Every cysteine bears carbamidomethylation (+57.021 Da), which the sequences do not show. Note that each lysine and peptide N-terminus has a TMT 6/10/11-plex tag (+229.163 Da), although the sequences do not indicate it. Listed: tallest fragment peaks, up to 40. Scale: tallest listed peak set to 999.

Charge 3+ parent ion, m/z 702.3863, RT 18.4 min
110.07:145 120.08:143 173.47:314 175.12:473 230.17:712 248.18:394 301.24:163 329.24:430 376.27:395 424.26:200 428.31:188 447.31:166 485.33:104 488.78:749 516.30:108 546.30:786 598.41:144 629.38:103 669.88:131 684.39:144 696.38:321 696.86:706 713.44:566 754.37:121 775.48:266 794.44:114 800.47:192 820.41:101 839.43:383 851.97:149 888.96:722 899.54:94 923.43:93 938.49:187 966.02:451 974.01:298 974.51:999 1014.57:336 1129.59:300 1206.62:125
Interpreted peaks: y7^2+ = 546.30, y6^2+ = 488.78, y14^2+ = 888.96, intact tag = 230.17, y10^2+ = 696.86, b5 = 713.44, y1 = 175.12, b14^2+ = 966.02, b1 = 329.24, y13^2+ = 839.43, b8 = 1014.57, precursor-18^3+ = 696.38, b9 = 1129.59, y5^2+ = 424.26, b6 = 800.47, b2 = 428.31, a1 = 301.24, b12^2+ = 851.97, b4 = 598.41, y8 = 1206.62, y11^2+ = 754.37, b3 = 485.33, b7 = 899.54
Interpretation: VVGIDSVDDESKVER
Reliability: almost certain
PTMs: only the fixed ones; Formula: C84[13C]8H155N21[15N]2O32; Explained intensity: 67%; Bond coverage: 12 of 14; Source protein: AMP deaminase (CTHT_0003200, G0RZJ7); Organism: Chaetomium thermophilum; Measured neutral mass: 2104.137 Da; Residues whose order the peaks leave open: S11-K12, V13-E14

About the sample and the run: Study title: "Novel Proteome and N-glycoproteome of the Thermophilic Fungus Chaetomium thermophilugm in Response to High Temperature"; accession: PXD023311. Source species: Thermochaetoides thermophila. Recorded for this sample: strain: CGMCC 3.17990; material: mycelium; medium: CCM medium; time: 3 days growth; temperature: 30, 50 and 55 °C mixed in one TMT set; fraction: 3. The digesting enzyme was trypsin. The instrument was Q Exactive Plus, and the fragmentation method was HCD.